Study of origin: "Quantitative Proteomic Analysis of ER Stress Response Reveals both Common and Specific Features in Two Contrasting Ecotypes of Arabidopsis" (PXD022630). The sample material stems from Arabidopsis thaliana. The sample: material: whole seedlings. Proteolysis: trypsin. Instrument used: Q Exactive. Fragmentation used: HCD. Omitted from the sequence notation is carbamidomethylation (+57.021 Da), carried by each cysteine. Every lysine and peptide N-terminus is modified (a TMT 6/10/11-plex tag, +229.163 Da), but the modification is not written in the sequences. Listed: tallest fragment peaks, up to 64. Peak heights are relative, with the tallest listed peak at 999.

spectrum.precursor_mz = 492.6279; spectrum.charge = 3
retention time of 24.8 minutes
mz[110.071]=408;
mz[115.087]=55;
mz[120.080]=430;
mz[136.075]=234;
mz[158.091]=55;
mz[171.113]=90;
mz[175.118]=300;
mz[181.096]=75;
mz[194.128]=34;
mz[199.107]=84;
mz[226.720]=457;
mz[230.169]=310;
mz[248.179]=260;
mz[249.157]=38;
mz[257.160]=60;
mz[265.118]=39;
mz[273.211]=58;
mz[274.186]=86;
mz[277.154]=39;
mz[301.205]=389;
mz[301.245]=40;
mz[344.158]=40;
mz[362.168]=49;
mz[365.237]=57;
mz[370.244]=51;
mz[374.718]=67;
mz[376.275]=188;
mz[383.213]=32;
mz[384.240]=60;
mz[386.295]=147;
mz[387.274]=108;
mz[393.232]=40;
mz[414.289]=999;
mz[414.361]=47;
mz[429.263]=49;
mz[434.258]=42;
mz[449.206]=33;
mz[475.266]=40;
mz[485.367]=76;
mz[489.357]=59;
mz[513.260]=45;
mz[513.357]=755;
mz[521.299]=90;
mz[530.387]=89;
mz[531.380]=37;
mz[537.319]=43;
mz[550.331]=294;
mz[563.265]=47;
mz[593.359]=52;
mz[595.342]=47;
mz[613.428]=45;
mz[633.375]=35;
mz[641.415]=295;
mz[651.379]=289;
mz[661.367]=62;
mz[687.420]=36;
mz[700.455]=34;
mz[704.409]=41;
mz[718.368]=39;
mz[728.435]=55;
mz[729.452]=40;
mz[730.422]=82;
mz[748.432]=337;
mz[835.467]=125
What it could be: {"AIVQSPTYIVR": "99%"}
PTMs: only the fixed ones
Formula: C65[13C]4H115N16[15N]O18
Mass error: -6.2 ppm
Bond coverage: 10 of 10
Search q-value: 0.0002
Residues whose order the peaks leave open: none
Interpreted peaks:
ion	m/z
immonium Y	136.075
y1-NH3+	158.091
int(PT-CO)	171.113
y1+	175.118
int(PT-H2O)	181.096
int(PT)	199.107
tag ion	230.169
int(YI-CO)	249.157
y2-NH3+	257.160
int(TY)	265.118
a1+	273.211
y2+	274.186
int(YI)	277.154
b1+	301.205
int(PTY-H2O)	344.158
int(PTY)	362.168
y3-NH3+	370.244
y6++	374.718
a2+	386.295
y3+	387.274
b2+	414.289
int(SPTY)	449.206
a3+	485.367
b3+	513.357
y4+	550.331
a4+	613.428
y5-H2O+	633.375
b4+	641.415
y5+	651.379
y6-H2O+	730.422
y6+	748.432
y7+	835.467